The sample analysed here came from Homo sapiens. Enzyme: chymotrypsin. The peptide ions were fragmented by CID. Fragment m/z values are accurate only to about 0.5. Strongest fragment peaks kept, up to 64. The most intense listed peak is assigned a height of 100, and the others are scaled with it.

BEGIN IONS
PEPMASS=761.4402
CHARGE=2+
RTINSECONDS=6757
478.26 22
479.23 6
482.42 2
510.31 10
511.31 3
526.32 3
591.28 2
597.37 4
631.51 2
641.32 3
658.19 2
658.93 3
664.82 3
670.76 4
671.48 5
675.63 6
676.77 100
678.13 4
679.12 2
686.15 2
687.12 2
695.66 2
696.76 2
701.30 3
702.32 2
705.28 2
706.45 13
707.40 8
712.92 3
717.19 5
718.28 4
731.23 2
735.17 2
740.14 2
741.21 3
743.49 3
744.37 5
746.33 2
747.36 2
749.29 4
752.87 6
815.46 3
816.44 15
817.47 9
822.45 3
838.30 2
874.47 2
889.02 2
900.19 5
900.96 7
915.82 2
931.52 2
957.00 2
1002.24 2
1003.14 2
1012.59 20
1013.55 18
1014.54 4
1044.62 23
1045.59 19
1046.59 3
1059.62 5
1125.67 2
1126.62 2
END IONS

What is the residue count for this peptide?
Number of residues: 15.

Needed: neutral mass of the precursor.
First m/z − 1.00728, then × 2: 1520.866 Da.

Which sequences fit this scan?
GLPELPVGPALPKAY, 0.99

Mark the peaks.
478.26	y4
591.28	y5
816.44	y8
1012.59	y10
1125.67	y11
676.77	y13++
510.31	b5
706.45	b7
931.52	b10
1044.62	b11
479.23	y4 isotope
511.31	b5 isotope
817.47	y8 isotope
1045.59	b11 isotope
1126.62	y11 isotope

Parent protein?
Agrin (AGRN, O00468), residues 2018 to 2032.